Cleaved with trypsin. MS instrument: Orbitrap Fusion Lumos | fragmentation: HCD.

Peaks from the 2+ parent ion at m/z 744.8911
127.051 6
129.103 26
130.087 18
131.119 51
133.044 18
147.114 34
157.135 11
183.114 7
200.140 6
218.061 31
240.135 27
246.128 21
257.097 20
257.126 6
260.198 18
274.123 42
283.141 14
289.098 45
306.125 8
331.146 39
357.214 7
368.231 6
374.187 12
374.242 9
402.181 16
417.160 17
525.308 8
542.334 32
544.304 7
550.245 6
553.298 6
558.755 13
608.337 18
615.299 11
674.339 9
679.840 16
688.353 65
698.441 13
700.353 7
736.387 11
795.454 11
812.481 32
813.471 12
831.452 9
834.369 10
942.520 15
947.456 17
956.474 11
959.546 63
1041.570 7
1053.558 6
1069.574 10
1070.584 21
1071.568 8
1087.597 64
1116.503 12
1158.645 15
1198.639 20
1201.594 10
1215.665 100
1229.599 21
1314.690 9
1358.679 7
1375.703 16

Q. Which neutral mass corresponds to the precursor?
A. Neutral mass = 2 × (m/z − 1.00728) = 1487.768 Da.

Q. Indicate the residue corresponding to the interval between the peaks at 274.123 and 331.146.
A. Gap 57.023: glycine (G), residue mass 57.021.

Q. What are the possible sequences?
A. IC[+57.0215]GAQFNRPANLK
Confidence in the match: 0.99
Other possibilities: nothing close

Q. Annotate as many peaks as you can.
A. 147.114 -> y1; 260.198 -> y2; 374.242 -> y3; 542.334 -> y5; 698.441 -> y6; 812.481 -> y7; 959.546 -> y8; 1087.597 -> y9; 544.304 -> y9^2; 1158.645 -> y10; 1215.665 -> y11; 608.337 -> y11^2; 1375.703 -> y12; 688.353 -> y12^2; 274.123 -> b2; 331.146 -> b3; 402.181 -> b4; 947.456 -> b8; 1229.599 -> b11; 615.299 -> b11^2; 129.103 -> y1-H2O; 130.087 -> y1-NH3; 357.214 -> y3-NH3; 525.308 -> y5-NH3; 795.454 -> y7-NH3; 942.520 -> y8-NH3; 1070.584 -> y9-NH3; 1198.639 -> y11-NH3; 1358.679 -> y12-NH3; 679.840 -> y12-NH3^2; 246.128 -> a2; 374.187 -> a4; 1201.594 -> a11; 736.387 -> prec-NH3^2; 218.061 -> internal-C[+57.0215]G; 257.126 -> internal-GAQ; 283.141 -> internal-PAN; 289.098 -> internal-C[+57.0215]GA; 417.160 -> internal-C[+57.0215]GAQ; 133.044 -> imm C(cam)

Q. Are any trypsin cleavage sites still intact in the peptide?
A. Count: 0.

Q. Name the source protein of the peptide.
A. B-cell lymphoma 6 protein (BCL6, P41182), residues 578 to 590.

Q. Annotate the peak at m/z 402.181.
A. The peak at m/z 402.181 is b4: the first 4 residues (ICGA), charge 1+.

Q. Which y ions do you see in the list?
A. y1, y2, y3, y5, y6, y7, y8, y9, y10, y11 and y12.